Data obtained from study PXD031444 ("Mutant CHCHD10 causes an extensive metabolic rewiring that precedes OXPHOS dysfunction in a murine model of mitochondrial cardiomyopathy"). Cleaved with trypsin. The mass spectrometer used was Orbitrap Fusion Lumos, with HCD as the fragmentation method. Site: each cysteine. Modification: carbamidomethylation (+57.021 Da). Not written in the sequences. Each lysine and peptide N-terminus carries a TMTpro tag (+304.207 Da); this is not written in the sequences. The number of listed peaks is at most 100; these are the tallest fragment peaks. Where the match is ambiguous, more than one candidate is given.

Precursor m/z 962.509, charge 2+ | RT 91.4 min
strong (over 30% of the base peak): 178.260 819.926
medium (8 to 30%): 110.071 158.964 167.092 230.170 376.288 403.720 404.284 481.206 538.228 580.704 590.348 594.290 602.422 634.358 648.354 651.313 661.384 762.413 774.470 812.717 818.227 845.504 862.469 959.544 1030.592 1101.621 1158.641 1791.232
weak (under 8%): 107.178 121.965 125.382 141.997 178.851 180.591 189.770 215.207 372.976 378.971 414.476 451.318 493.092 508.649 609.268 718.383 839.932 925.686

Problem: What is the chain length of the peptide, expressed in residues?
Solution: 17 amino acid residues.

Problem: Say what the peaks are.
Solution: 404.284 [b1]; 590.348 [b3]; 661.384 [b4]; 774.470 [b5]; 845.504 [b6]; 959.544 [b7]; 1030.592 [b8]; 1101.621 [b9]; 1158.641 [b10]; 648.354 [b11++]; 762.413 [b13++]; 819.926 [b14++]; 376.288 [a1]; 481.206 [internal HLDD]; 110.071 [immonium H]

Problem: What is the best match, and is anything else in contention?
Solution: {"VADALANAAGHLDDLPG": 0.99}

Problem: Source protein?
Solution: Alpha globin 1 (Hba-a1, Q91VB8), residues 63 to 79; number of other genes with the same peptide: 5.

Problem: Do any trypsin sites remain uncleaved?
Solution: No missed cleavages.

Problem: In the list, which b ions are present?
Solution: b1, b3, b4, b5, b6, b7, b8, b9, b10, b11, b13 and b14.

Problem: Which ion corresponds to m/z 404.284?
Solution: The signal at m/z 404.284 corresponds to b1, namely the first residue (V), charge 1+.